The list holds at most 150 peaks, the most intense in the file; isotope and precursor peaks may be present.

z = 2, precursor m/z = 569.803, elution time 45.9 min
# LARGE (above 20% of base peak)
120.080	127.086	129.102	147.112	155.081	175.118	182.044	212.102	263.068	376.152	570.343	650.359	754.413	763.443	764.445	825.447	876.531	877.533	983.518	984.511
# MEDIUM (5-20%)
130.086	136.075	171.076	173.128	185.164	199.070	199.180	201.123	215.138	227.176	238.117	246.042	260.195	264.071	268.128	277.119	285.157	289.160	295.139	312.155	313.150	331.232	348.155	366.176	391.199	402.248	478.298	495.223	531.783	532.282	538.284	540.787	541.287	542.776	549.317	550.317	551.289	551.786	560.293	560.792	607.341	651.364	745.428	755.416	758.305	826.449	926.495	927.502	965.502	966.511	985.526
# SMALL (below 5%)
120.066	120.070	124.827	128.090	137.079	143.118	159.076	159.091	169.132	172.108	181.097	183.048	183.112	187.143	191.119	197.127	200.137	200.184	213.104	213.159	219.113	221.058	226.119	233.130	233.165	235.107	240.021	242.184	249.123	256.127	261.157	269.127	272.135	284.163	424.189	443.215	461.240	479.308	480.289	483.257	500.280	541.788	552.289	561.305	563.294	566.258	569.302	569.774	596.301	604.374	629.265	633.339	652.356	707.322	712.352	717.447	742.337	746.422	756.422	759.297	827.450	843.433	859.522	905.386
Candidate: DM(+15.99)ILTFINR
Confidence in the match: 90%
Modified residues: oxidation on M2
Theoretical neutral mass: 1137.5852 Da
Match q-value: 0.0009
Protein: Dynamin (dyn-1, P39055)
Protein positions: 160-168
Measured neutral mass: 1137.591 Da
Fragment ions: y1 at 175.118 | y2 at 289.160 | y3 at 402.248 | y4 at 549.317 | y5 at 650.359 | y6 at 763.443 | y7 at 876.531 | b2 at 263.068 | b3 at 376.152 | y2-NH3 at 272.135 | y5-NH3 at 633.339 | y6-H2O at 745.428 | y6-NH3 at 746.422 | b2-CH4SO at 199.070 | b3-CH4SO at 312.155 | a3 at 348.155 | Imm-F at 120.080 | b2 iso1 at 264.071 | y4 iso1 at 550.317 | y5 iso1 at 651.364 | y6 iso1 at 764.445 | y7 iso1 at 877.533
Another precursor seems to contribute: GPGTAFEFALK (2+, m/z 569.30): y1 at 147.112 | b2 at 155.081 | b3 at 212.102 | y2 at 260.195 | b4 at 313.150 | y3 at 331.232 | y4 at 478.298 | y5 at 607.341 | y6 at 754.413 | y7 at 825.447 | y8 at 926.495 | y9 at 983.518

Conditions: The sample was taken from Caenorhabditis elegans. Sample conditions: material: embryos; treatment: heat stress (26 °C); extract: GFP-Trap immunoprecipitation. Digest: trypsin. Spectra from Orbitrap Exploris 480, fragmentation method HCD.